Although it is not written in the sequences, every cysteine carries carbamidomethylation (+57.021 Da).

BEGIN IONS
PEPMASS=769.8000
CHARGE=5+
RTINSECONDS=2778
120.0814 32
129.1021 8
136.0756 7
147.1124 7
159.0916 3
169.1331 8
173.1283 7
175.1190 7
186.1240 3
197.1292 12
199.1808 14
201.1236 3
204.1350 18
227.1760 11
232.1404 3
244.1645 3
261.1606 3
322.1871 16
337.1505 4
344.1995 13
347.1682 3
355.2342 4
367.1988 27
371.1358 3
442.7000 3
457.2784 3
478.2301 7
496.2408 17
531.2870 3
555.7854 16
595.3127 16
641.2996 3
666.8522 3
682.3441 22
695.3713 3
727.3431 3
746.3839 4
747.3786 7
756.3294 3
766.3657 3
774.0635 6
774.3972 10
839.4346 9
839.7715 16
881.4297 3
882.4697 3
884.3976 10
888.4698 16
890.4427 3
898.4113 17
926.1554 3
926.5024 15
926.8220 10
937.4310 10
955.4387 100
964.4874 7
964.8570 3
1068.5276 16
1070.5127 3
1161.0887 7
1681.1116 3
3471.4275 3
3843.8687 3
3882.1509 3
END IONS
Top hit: HFQHHAKPN(deam)IFHKDPDVTVAPVFLLGESSVEYGK
ID confidence: 35%
Could also be: HFQHHAKPNIFHKDPDVTVAPVFLLGESSVEYGK as its M+1 isotope [30%]; HFQ(deam)HHAKPNIFHKDPDVTVAPVFLLGESSVEYGK [25%]
From protein: Fatty acid desaturase 3 (FADS3, Q9Y5Q0)
Location: 219-252
Species: Homo sapiens
Matched peaks, assuming the first: 120.0814 -> F immonium | 129.1021 -> y1-H2O | 136.0756 -> Y immonium | 147.1124 -> y1 | 169.1331 -> internal PV-CO | 173.1283 -> internal VT-CO | 186.1240 -> y2-H2O | 197.1292 -> internal PV | 199.1808 -> internal LL-CO | 201.1236 -> internal VT | 204.1350 -> y2 | 227.1760 -> internal LL | 261.1606 -> internal IF | 344.1995 -> internal PVF | 367.1988 -> y3 | 478.2301 -> y9^2+ | 496.2408 -> y4 | 595.3127 -> y5 | 682.3441 -> y6 | 774.3972 -> b20^3+ | 839.4346 -> y16-NH3^2+ | 839.7715 -> b22^3+ | 898.4113 -> y8 | 926.5024 -> b24^3+ | 937.4310 -> y9-H2O | 955.4387 -> y9 | 1068.5276 -> y10 | 1161.0887 -> b20^2+

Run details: Derived from Homo sapiens. Digestion was done with trypsin. How were the ions fragmented? By HCD.